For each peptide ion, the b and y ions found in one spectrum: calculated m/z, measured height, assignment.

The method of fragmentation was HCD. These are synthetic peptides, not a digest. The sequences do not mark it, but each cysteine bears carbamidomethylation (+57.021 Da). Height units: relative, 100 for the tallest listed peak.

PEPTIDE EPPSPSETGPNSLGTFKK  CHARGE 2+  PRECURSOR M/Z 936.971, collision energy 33
(147.11, 9.0) <y1>; (227.10, 14.0) <b2>; (275.21, 14.0) <y2>; (324.16, 6.0) <b3>; (411.19, 7.0) <b4>; (422.28, 10.0) <y3>; (523.32, 8.0) <y4>; (575.32, 2.0) <y11(2+)>;
(580.35, 31.0) <y5>; (595.27, 4.0) <b6>; (639.84, 2.0) <y12(2+)>; (683.35, 7.0) <y13(2+)>; (693.43, 12.0) <y6>; (724.31, 1.0) <b7>; (731.88, 100.0) <y14(2+)>; (775.40, 9.0) <y15(2+)>;
(780.46, 11.0) <y7>; (823.92, 30.0) <y16(2+)>; (825.36, 4.0) <b8>; (872.45, 81.0) <y17(2+)>; (894.50, 2.0) <y8>; (991.56, 29.0) <y9>; (1048.58, 57.0) <y10>; (1149.63, 48.0) <y11>;
(1278.67, 20.0) <y12>; (1365.70, 17.0) <y13>; (1462.75, 50.0) <y14>; (1549.79, 11.0) <y15>; (1646.84, 21.0) <y16>

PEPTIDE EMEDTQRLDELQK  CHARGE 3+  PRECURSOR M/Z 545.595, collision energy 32
(147.11, 36.0) <y1>; (259.15, 2.0) <y4(2+)>; (261.09, 7.0) <b2>; (275.17, 17.0) <y2>; (388.26, 11.0) <y3>; (451.26, 19.0) <y7(2+)>; (515.29, 23.0) <y8(2+)>; (517.30, 20.0) <y4>;
(565.81, 57.0) <y9(2+)>; (623.33, 72.0) <y10(2+)>; (632.33, 12.0) <y5>; (687.85, 100.0) <y11(2+)>; (745.41, 8.0) <y6>; (753.37, 8.0) <y12(2+)>

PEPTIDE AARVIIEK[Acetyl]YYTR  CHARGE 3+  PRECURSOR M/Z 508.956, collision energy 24
(175.12, 4.0) <y1>; (220.12, 2.0) <y3(2+)>; (256.17, 6.0) <b5(2+)>; (276.17, 15.0) <y2>; (299.18, 2.0) <b3>; (301.65, 11.0) <y4(2+)>; (312.71, 4.0) <b6(2+)>; (377.23, 3.0) <b7(2+)>;
(386.70, 19.0) <y5(2+)>; (398.25, 4.0) <b4>; (439.23, 59.0) <y3>; (451.22, 7.0) <y6(2+)>; (462.29, 25.0) <b8(2+)>; (507.77, 6.0) <y7(2+)>; (511.34, 54.0) <b5>; (543.82, 3.0) <b9(2+)>;
(602.29, 100.0) <y4>; (624.42, 39.0) <b6>; (691.89, 3.0) <y10(2+)>; (727.41, 3.0) <y11(2+)>; (753.46, 22.0) <b7>; (772.40, 33.0) <y5>; (901.44, 33.0) <y6>; (923.57, 24.0) <b8>;
(1014.53, 5.0) <y7>; (1086.63, 4.0) <b9>

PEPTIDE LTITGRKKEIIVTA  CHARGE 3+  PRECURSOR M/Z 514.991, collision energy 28
(191.10, 49.0) <y2>; (215.14, 19.0) <b2>; (290.17, 2.0) <y3>; (403.26, 2.0) <y4>; (429.27, 2.0) <b4>; (514.32, 9.0) <b9(2+)>; (570.86, 10.0) <b10(2+)>; (608.37, 6.0) <y11(2+)>;
(627.40, 23.0) <b11(2+)>; (664.92, 31.0) <y12(2+)>; (676.93, 100.0) <b12(2+)>; (715.44, 19.0) <y13(2+)>; (727.46, 40.0) <b13(2+)>

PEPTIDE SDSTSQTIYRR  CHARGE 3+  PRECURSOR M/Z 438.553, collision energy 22
(203.07, 17.0) <b2>; (290.10, 2.0) <b3>; (418.74, 2.0) <y6(2+)>; (462.26, 20.0) <y7(2+)>; (512.78, 18.0) <y8(2+)>; (556.30, 100.0) <y9(2+)>; (613.81, 19.0) <y10(2+)>

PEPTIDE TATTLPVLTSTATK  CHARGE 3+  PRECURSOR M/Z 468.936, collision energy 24
(147.11, 28.6) <y1>; (173.09, 100.0) <b2>; (304.67, 18.6) <y6(2+)>; (361.21, 28.6) <y7(2+)>; (459.27, 68.6) <y9(2+)>; (488.27, 92.9) <b5>; (507.28, 32.9) <y5>; (515.81, 17.1) <y10(2+)>;
(585.32, 50.0) <b6>; (608.33, 92.9) <y6>; (684.39, 60.0) <b7>; (721.41, 94.3) <y7>; (820.48, 24.3) <y8>; (917.53, 31.4) <y9>

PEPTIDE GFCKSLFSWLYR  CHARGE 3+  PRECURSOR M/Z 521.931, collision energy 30
(175.12, 15.0) <y1>; (205.10, 11.0) <b2>; (319.18, 3.0) <y4(2+)>; (338.18, 54.0) <y2>; (362.69, 3.0) <y5(2+)>; (365.13, 9.0) <b3>; (451.27, 100.0) <y3>; (580.25, 9.0) <b5>;
(600.33, 4.0) <y9(2+)>; (637.35, 64.0) <y4>; (680.35, 27.0) <y10(2+)>; (693.34, 26.0) <b6>; (724.38, 95.0) <y5>; (840.41, 11.0) <b7>; (871.45, 24.0) <y6>; (927.44, 4.0) <b8>;
(984.53, 3.0) <y7>; (1071.56, 19.0) <y8>

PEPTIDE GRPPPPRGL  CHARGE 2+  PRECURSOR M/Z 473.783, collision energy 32
(132.10, 2.0) <y1>; (189.12, 3.0) <y2>; (214.13, 48.0) <b2>; (253.15, 4.0) <b5(2+)>; (270.17, 2.0) <y5(2+)>; (311.18, 2.0) <b3>; (318.70, 6.0) <y6(2+)>; (367.22, 19.0) <y7(2+)>;
(379.72, 8.0) <b7(2+)>; (408.24, 2.0) <b4>; (442.28, 2.0) <y4>; (505.29, 1.0) <b5>; (539.33, 8.0) <y5>; (636.38, 10.0) <y6>; (733.44, 100.0) <y7>